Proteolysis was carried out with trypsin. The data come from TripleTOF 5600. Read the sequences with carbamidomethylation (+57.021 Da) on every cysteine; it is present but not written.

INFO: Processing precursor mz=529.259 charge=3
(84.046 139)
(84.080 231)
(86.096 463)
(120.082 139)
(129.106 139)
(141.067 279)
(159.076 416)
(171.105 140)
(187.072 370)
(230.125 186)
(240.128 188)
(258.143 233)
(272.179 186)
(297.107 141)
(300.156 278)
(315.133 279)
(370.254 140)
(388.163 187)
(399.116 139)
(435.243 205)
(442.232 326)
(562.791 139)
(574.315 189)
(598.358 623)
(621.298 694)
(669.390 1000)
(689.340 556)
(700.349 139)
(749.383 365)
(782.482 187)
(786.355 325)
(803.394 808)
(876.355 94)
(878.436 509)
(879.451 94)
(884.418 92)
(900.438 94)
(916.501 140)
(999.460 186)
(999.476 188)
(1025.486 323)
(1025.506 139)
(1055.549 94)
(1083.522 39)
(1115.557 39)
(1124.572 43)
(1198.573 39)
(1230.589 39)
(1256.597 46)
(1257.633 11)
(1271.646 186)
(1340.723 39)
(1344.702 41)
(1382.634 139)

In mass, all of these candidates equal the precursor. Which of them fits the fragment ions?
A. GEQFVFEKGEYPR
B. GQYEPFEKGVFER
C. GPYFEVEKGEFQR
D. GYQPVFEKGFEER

Select A (GEQFVFEKGEYPR). Match counts for b and y ions: 11 for A, 0 for B, 0 for C and 0 for D.

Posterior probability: 0.99
Marked peaks: [(84.046, "imm E-H2O"), (84.080, "imm K-NH3"), (120.082, "imm F"), (159.076, "a2"), (187.072, "b2"), (315.133, "b3"), (435.243, "y3"), (562.791, "y9^2+"), (621.298, "y5"), (700.349, "y11^2+"), (749.383, "y6"), (878.436, "y7"), (1025.506, "y8"), (1124.572, "y9"), (1271.646, "y10")]